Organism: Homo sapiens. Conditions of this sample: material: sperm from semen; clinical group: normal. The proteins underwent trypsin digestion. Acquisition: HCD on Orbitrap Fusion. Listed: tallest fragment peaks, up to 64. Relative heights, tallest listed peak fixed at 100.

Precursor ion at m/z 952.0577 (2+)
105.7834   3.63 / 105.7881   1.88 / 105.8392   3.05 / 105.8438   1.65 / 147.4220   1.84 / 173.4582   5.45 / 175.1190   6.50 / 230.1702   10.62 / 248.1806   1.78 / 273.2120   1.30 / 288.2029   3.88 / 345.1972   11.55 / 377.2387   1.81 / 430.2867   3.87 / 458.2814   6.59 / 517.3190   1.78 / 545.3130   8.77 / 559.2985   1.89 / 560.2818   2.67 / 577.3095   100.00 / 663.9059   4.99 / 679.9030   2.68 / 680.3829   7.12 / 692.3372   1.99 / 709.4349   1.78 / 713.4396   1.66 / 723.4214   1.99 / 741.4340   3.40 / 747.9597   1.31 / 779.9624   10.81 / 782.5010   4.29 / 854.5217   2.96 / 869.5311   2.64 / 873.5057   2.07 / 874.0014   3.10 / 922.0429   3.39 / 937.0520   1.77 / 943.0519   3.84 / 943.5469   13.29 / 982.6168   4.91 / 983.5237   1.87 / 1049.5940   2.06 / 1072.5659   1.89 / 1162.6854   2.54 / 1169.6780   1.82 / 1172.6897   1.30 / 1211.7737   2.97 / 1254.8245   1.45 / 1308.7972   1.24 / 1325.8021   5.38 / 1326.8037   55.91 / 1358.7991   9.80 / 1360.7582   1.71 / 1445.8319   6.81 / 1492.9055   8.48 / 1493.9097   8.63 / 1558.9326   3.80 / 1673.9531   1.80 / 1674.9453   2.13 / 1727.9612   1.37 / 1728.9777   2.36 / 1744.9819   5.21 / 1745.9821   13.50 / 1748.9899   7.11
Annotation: y1 (175.1190); y5 (577.3095); y6 (692.3372); y7 (1049.5940); y8 (1162.6854); y10 (1358.7991); y10^2+ (679.9030); y11 (1445.8319); y11^2+ (723.4214); y12^2+ (779.9624); b1 (345.1972); b2 (458.2814); b3 (545.3130); b5 (741.4340); b6 (854.5217); b7 (1211.7737); b8 (1326.8037); b8^2+ (663.9059); y5-H2O (559.2985); y5-NH3 (560.2818); b8-H2O (1308.7972); a2 (430.2867); a3 (517.3190); a5 (713.4396); precursor-H2O^2+ (943.0519); precursor-NH3^2+ (943.5469); PVLK[+229.1629]D internal (782.5010); intact tag (230.1702)
Best hit: [+229.1629]-DISPVLK[+229.1629]DPASFR, 99%
Modifications: a TMT 6/10/11-plex tag on the N-terminus and a TMT 6/10/11-plex tag on K7 | Mass error: +1.5 ppm | Backbone bonds with an ion: 8 of 12 | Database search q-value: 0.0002 | Measured neutral mass: 1902.101 Da | Residues the ladder does not order: P4-V5, P9-F12